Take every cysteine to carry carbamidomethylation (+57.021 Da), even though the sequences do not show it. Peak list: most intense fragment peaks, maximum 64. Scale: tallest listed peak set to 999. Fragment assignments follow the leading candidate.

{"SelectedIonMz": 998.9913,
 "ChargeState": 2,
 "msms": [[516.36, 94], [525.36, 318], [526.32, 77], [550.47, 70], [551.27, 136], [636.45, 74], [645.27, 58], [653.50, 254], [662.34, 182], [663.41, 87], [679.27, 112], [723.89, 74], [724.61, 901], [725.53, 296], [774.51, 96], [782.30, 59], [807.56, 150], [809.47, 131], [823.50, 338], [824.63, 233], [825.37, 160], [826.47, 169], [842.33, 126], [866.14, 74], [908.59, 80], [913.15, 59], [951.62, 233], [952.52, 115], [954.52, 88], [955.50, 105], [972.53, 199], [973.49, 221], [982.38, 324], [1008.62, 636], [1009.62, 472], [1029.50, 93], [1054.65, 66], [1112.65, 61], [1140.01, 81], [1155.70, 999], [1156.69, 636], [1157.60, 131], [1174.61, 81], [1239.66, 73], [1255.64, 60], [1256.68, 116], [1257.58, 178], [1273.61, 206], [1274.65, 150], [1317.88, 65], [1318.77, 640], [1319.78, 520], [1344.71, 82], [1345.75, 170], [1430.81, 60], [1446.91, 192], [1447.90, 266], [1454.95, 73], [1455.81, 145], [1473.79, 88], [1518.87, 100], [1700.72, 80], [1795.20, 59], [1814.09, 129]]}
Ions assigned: 525.36 is y4, 653.50 is y5 +Q, 724.61 is y6 +A, 823.50 is y7 +V, 951.62 is y8 +Q, 1008.62 is y9 +G, 1155.70 is y10 +F, 1318.77 is y11 +Y, 1446.91 is y12 +Q, 723.89 is y12++, 551.27 is b5, 679.27 is b6 +Q, 842.33 is b7 +Y, 1174.61 is b10 +FGQ, 1273.61 is b11 +V, 1344.71 is b12 +A, 636.45 is y5-NH3, 908.59 is y16-H2O++, 662.34 is b6-NH3, 825.37 is b7-NH3, 1029.50 is b9-NH3, 1255.64 is b11-H2O, 526.32 is y4 isotope, 663.41 is b6-NH3 isotope, 725.53 is y6 isotope, 824.63 is y7 isotope, 952.52 is y8 isotope, 1009.62 is y9 isotope, 1156.69 is y10 isotope, 1274.65 is b11 isotope, 1319.78 is y11 isotope
Possible peptides: {"YSDNAQYFGQVAQNLIR[Label:13C(6)15N(4)]": "99%"}
Molecular formula: C82[13C]6H131N21[15N]4O28; Matched intensity: 69%; Backbone bonds with an ion: 9 of 16; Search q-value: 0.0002; Protein: 5-methyltetrahydrofolate-homocysteine methyltransferase (metH, A0A0H3KAS5); Position in protein: 242-258; Species: Staphylococcus aureus; Order not fixed by the main ion series: Y1-A5, N14-R17

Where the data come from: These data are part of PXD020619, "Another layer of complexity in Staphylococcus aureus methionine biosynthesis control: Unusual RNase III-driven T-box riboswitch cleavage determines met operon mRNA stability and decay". The sample derives from Staphylococcus aureus subsp. aureus str. Newman. Conditions of this sample: strain: Newman; material: cells; medium: chemically defined medium without methionine; treatment: methionine addition after methionine deprivation; dose: 10 mM methionine. The peptides result from digestion with trypsin. MS2 resolution: low (0.5 m/z tolerance).